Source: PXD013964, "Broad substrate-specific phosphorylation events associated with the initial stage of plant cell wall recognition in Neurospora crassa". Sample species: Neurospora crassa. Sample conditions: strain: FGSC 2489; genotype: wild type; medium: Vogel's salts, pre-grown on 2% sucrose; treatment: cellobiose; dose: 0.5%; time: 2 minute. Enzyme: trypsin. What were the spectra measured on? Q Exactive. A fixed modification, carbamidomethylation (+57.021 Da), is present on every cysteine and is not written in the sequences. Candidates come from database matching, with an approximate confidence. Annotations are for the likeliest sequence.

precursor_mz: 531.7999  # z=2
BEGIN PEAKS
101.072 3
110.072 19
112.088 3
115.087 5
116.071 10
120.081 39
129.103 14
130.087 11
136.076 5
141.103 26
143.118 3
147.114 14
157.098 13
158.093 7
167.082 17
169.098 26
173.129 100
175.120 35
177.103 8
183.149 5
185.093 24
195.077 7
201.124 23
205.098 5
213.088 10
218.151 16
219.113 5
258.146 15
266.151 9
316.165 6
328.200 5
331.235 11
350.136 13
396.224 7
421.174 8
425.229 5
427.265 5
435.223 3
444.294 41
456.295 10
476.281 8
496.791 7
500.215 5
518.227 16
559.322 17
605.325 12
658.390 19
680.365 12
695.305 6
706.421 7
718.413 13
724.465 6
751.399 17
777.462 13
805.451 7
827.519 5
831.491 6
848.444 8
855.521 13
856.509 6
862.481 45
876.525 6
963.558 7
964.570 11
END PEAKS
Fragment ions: 175.120: y1, 444.294: y4, 559.322: y5, 658.390: y6, 862.481: y8, 201.124: b2, 258.146: b3, 158.093: y1-NH3, 328.200: y3-NH3, 427.265: y4-NH3, 173.129: a2, 129.103: int. VG-CO, 157.098: int. VG, 177.103: int. GF-CO, 205.098: int. GF, 112.088: Imm-R-NH3, 120.081: Imm-F
Best hit: SLGFVDVGLR
Assignment confidence: 0.99
Close rivals: none
Modified residues: none; Theoretical neutral mass: 1061.5869 Da; Source protein: N-acetyltransferase domain-containing protein (NCU04996, Q7RW52)